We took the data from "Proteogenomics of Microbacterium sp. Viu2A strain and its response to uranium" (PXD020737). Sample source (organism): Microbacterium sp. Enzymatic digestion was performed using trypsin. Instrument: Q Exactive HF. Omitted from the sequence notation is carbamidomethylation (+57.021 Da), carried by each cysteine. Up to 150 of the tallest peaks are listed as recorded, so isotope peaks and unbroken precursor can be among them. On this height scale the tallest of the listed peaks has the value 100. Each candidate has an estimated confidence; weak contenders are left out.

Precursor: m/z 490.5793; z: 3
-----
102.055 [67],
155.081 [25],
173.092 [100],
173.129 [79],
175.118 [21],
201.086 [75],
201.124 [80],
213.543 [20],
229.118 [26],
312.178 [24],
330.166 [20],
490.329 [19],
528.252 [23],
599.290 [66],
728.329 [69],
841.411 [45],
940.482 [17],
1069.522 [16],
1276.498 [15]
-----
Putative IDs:
* AETVEVLEASEHR	very strong
Modified residues: none
Theoretical neutral mass: 1468.7158 Da
Error: +0.2 ppm
Matched intensity: 90%
Bonds covered: 9 of 12
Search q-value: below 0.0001
From protein: Class I SAM-dependent RNA methyltransferase (F6W70_15270, A0AAD3X3B6)
Location: 63-75
Observed mass: 1468.716 Da
Order not fixed by the main ion series: A1-E2, T3-V4, S10-E11
Interpreted peaks: a2 at 173.092, internal-TV at 201.124, internal-TV-CO at 173.129, b2 at 201.086, y6 at 728.329, immonium E at 102.055, y5 at 599.290, y7 at 841.411, internal-VE at 229.118, y2 at 312.178, y4 at 528.252, y1 at 175.118, internal-ETV at 330.166, y8 at 940.482, y9 at 1069.522